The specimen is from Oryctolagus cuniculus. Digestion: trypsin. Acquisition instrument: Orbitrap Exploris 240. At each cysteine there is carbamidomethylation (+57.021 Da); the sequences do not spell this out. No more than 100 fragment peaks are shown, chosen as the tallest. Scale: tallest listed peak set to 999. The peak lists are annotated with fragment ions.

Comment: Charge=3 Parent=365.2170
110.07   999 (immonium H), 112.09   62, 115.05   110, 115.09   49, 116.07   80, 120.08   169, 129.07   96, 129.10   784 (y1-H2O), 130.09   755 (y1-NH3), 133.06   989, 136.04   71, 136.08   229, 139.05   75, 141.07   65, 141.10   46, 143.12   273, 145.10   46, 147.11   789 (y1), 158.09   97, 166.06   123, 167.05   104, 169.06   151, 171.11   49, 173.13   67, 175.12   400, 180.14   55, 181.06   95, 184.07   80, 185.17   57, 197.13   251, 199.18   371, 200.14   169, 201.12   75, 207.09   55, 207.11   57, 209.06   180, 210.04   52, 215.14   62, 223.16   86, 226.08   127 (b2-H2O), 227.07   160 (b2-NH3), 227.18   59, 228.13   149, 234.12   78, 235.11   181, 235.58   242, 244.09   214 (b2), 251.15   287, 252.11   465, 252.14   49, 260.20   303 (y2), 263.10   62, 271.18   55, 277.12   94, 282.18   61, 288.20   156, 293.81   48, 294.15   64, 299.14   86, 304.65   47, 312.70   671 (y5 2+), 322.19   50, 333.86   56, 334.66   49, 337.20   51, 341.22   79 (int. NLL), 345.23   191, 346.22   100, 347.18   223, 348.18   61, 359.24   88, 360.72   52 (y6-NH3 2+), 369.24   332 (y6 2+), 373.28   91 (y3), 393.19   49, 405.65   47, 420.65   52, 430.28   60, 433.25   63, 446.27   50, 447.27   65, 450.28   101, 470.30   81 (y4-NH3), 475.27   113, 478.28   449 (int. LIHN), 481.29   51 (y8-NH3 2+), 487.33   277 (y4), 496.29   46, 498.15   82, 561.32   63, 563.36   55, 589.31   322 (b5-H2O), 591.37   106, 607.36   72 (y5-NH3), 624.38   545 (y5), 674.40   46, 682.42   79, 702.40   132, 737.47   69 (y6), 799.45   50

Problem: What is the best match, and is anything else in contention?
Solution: DQLIHNLLK
Conf.: confident

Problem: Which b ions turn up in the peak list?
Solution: b2.

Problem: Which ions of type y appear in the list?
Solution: y1, y2, y3, y4, y5 and y6.

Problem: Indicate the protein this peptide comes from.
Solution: L-lactate dehydrogenase A chain (LDHA, P13491), residues 6 to 14 (other genes whose proteins hold it: 4).